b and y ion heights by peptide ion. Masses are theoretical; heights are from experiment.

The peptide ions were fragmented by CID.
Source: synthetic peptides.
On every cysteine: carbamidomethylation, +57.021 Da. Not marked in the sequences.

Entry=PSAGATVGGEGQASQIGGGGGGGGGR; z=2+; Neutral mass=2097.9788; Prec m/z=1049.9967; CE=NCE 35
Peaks
688.312 <100> y10
1515.689 <100> y19
1272.604 <55> y16
1016.487 <49> y13
1087.524 <42> y14
801.396 <42> y11
1411.681 <27> b16
1458.668 <25> y18
929.455 <20> y12
1614.758 <20> y20
631.291 <18> y9
957.954 <13> y24++
1715.806 <12> y21
827.389 <12> b10
1012.469 <11> b12
1401.646 <10> y17
574.269 <9> y8
584.304 <8> b7
1298.597 <8> b15
1083.506 <8> b13
517.248 <7> y7
1215.583 <7> y15
922.436 <6> y23++
1468.703 <5> b17
460.226 <4> y6
384.188 <4> b5
1170.539 <4> b14
858.406 <3> y21++
485.235 <3> b6
884.411 <3> b11
403.205 <3> y5
1001.470 <3> y25++
1525.724 <3> b18
1843.864 <2> y23
1582.746 <2> b19
346.183 <2> y4
641.325 <2> b8
698.347 <1> b9
1786.843 <1> y22
758.348 <1> y19++
807.883 <1> y20++
1639.767 <1> b20
893.925 <1> y22++
313.151 <1> b4
1924.874 <1> b25
1696.789 <1> b21
1753.810 <1> b22
1867.853 <1> b24
508.747 <1> y13++
1810.831 <1> b23
608.295 <1> y15++
1914.901 <1> y24
544.266 <1> y14++
701.327 <1> y17++
//

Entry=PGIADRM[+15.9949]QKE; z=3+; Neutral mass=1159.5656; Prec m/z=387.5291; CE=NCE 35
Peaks
532.264 <100> y9++
354.179 <50> y5++
507.263 <27> b9++
503.753 <23> y8++
447.211 <20> y7++
454.230 <18> b5
155.081 <11> b2
148.060 <11> y1
411.692 <10> y6++
443.216 <7> b8++
339.203 <7> b4
268.166 <6> b3
305.669 <3> b6++
379.187 <2> b7++
404.214 <2> y3
276.128 <2> y4++
276.155 <2> y2
707.350 <1> y5
551.249 <1> y4
822.377 <1> y6
893.415 <1> y7
138.581 <1> y2++
757.366 <1> b7
610.331 <1> b6
885.425 <1> b8
//

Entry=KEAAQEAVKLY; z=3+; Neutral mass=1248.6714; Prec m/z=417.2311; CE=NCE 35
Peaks
522.329 <100> y4
364.682 <93> b7++
329.164 <64> b6++
329.182 <64> b3
593.366 <57> y5
264.642 <53> b5++
400.219 <44> b4
534.806 <40> b10++
722.408 <35> y6
182.081 <27> y1
297.186 <26> y5++
528.278 <25> b5
423.260 <23> y3
657.320 <22> b6
361.708 <17> y6++
461.256 <15> y8++
295.165 <9> y2
165.095 <8> b3++
478.264 <6> b9++
258.145 <6> b2
261.668 <5> y4++
425.737 <5> y7++
728.357 <4> b7
827.426 <1> b8
561.295 <1> y10++
212.134 <1> y3++
921.504 <1> y8
955.521 <1> b9
//

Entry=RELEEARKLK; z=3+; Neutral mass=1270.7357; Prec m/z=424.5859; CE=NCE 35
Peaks
657.320 <100> b5
308.219 <94> y5++
563.322 <56> b9++
506.780 <46> b8++
528.278 <37> b4
372.740 <18> y6++
399.235 <17> b3
364.682 <12> b6++
442.733 <7> b7++
493.803 <5> y8++
286.151 <4> b2
147.113 <4> y1
558.325 <2> y9++
329.164 <2> b5++
388.292 <2> y3
260.197 <2> y2
615.430 <1> y5
728.357 <1> b6
544.393 <1> y4
744.473 <1> y6
264.642 <1> b4++
873.515 <1> y7
986.599 <1> y8
884.458 <1> b7
200.121 <1> b3++
1115.642 <1> y9
1012.553 <1> b8
//

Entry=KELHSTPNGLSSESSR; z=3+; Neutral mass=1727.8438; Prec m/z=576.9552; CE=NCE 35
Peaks
565.258 <100> y5
652.290 <63> y6
517.249 <35> y10++
539.288 <30> b10++
508.288 <23> b4
800.882 <17> y15++
696.367 <15> b6
349.183 <9> y3
478.226 <8> y4
822.395 <7> y8
482.746 <6> b9++
567.773 <6> y11++
454.235 <6> b8++
679.818 <5> y13++
765.374 <5> y7
736.360 <5> y14++
690.841 <4> b13++
611.289 <4> y12++
626.320 <3> b12++
1033.491 <3> y10
326.648 <2> y6++
595.320 <2> b5
793.420 <2> b7
964.485 <2> b9
371.229 <2> b3
383.190 <2> y7++
936.438 <1> y9
907.463 <1> b8
1077.569 <1> b10
734.357 <1> b14++
262.151 <1> y2
397.214 <1> b7++
175.095 <1> y3++
175.119 <1> y1
283.132 <1> y5++
777.873 <1> b15++
258.145 <1> b2
582.804 <1> b11++
1221.571 <1> y12
468.723 <1> y9++
254.648 <1> b4++
411.701 <1> y8++
298.164 <1> b5++
1134.539 <1> y11
1164.601 <1> b11
186.118 <1> b3++
1358.630 <1> y13
//

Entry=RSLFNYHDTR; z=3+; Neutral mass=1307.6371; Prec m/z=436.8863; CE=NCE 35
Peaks
517.246 <100> b8++
276.167 <61> y2
618.336 <24> b5
528.253 <20> y4
391.194 <18> y3
391.203 <18> b6++
781.399 <14> b6
264.630 <14> y4++
459.733 <7> b7++
504.293 <7> b4
357.224 <7> b3
175.119 <4> y1
346.162 <4> y5++
691.316 <4> y5
576.775 <3> y9++
403.183 <2> y6++
567.770 <2> b9++
805.359 <1> y6
476.717 <1> y7++
533.259 <1> y8++
244.140 <1> b2
309.672 <1> b5++
952.427 <1> y7
1152.543 <1> y9
196.100 <1> y3++
1065.511 <1> y8
179.116 <1> b3++
918.458 <1> b7
//

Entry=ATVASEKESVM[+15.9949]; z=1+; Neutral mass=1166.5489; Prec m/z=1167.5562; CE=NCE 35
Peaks
1002.510 <100> b10
816.410 <54> b8
903.442 <34> b9
609.291 <13> y5
825.366 <12> y7
687.367 <9> b7
896.403 <9> y8
559.272 <7> b6
738.334 <4> y6
995.471 <3> y9
430.230 <1> b5
343.198 <1> b4
1096.519 <1> y10
481.196 <1> y4
//

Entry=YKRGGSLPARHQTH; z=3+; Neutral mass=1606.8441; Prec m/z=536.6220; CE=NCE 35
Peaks
726.895 <100> b13++
676.371 <60> b12++
522.242 <50> y4
423.720 <30> y7++
612.341 <27> b11++
762.426 <18> b7
381.716 <14> b7++
156.077 <14> y1
846.433 <13> y7
257.124 <9> y2
580.800 <7> y11++
543.812 <7> b10++
523.778 <5> y9++
749.380 <5> y6
678.343 <4> y5
505.288 <4> b4
658.850 <3> y12++
480.262 <3> y8++
385.183 <3> y3
430.243 <3> b8++
465.761 <2> b9++
552.289 <2> y10++
448.267 <2> b3
649.342 <2> b6
562.310 <2> b5
325.174 <1> b6++
930.516 <1> b9
375.194 <1> y6++
292.166 <1> b2
1046.549 <1> y9
261.625 <1> y4++
193.095 <1> y3++
1086.617 <1> b10
1160.592 <1> y11
859.478 <1> b8
253.148 <1> b4++
//

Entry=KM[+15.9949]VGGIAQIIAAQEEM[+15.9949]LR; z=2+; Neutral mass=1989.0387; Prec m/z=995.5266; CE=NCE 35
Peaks
963.456 <100> y8
931.479 <32> y17++
1076.541 <9> y9
1388.720 <8> y12
892.419 <5> y7
1317.683 <4> y11
1189.625 <4> y10
914.513 <4> b9
821.382 <3> y6
1098.634 <3> b11
1027.597 <3> b10
693.324 <2> y5
1615.847 <2> y15
1714.916 <2> y16
1169.671 <2> b12
602.333 <2> b6
851.929 <2> b16++
673.370 <2> b7
564.281 <2> y4
801.429 <2> b8
1558.826 <1> y14
1297.730 <1> b13
1426.772 <1> b14
1501.804 <1> y13
435.238 <1> y3
1555.815 <1> b15
1815.934 <1> b17
857.961 <1> y16++
489.249 <1> b5
375.206 <1> b3
808.427 <1> y15++
908.471 <1> b17++
585.339 <1> b12++
751.406 <1> y13++
1702.850 <1> b16
432.228 <1> b4
649.368 <1> b13++
595.316 <1> y10++
1861.951 <1> y17
778.411 <1> b15++
659.345 <1> y11++
514.302 <1> b10++
288.203 <1> y2
//